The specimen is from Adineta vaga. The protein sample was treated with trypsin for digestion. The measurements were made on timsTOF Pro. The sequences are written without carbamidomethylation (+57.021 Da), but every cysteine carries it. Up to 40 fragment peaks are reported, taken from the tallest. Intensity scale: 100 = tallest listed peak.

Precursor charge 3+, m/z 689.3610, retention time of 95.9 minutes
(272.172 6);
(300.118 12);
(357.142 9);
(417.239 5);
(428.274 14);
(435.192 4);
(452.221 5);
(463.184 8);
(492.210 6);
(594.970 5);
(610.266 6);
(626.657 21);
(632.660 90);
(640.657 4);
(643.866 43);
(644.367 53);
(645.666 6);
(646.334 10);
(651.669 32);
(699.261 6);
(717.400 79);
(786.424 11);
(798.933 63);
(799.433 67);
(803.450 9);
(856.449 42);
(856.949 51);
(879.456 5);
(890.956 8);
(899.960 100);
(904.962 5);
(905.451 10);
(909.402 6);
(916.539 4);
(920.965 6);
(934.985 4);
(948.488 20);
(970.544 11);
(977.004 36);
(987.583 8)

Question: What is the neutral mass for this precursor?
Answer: A neutral mass of 2065.061 Da follows from (m/z − 1.00728) × 3.

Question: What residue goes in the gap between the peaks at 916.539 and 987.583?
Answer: The gap comes to 71.044. The residue that fits is alanine (A), residue mass 71.037.

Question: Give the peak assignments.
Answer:
899.960 y15^2
632.660 y16^3
717.400 y12^2
799.433 y13^2 13C
798.933 y13^2
644.367 y11^2 13C
856.949 y14^2 13C
643.866 y11^2
856.449 y14^2
977.004 y17^2
651.669 y17^3
948.488 y16^2
428.274 y3
300.118 internal-PSD
786.424 y6-NH3
970.544 y8-NH3
803.450 y6
357.142 internal-GPSD
890.956 y15-H2O^2
987.583 y8
463.184 internal-PSDY
272.172 y2
916.539 y7

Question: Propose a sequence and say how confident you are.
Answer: LGPSDYFGEIALLFDRPR (0.99)